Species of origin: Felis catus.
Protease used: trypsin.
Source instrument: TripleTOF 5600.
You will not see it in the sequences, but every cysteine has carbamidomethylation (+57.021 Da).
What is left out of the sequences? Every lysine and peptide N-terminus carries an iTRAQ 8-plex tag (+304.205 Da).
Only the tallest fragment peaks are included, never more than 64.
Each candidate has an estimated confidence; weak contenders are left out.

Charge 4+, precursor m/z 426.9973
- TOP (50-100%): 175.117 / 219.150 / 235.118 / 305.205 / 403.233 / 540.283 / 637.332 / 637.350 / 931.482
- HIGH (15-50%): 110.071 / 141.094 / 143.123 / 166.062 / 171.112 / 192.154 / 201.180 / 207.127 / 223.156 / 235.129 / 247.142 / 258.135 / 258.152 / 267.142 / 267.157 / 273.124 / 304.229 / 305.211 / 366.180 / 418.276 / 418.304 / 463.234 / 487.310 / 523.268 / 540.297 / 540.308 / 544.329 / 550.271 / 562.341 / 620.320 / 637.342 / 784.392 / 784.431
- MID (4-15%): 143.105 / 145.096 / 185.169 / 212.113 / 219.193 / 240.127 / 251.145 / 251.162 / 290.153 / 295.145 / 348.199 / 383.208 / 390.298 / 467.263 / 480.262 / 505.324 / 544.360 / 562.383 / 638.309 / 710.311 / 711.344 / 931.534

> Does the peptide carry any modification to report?
Modifications to report: none.

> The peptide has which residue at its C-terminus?
R (arginine).

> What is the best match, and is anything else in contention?
- LSGLVFFPHLDR (high)

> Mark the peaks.
110.07 = immonium H, 175.12 = y1, 273.12 = y2-NH3, 305.21 = cleaved tag, 348.20 = int PHL, 390.30 = a1, 403.23 = y3, 418.30 = b1, 487.31 = b2-H2O, 505.32 = b2, 523.27 = y4-NH3, 540.28 = y4, 544.33 = b3-H2O, 562.34 = b3, 620.32 = y5-NH3, 637.34 = y5, 931.48 = y7

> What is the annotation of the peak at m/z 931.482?
The m/z 931.482 peak is y7, meaning the last 7 residues (FFPHLDR), charge 1+.

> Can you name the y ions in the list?
y1, y3, y4, y5 and y7.

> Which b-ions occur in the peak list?
b1, b2 and b3.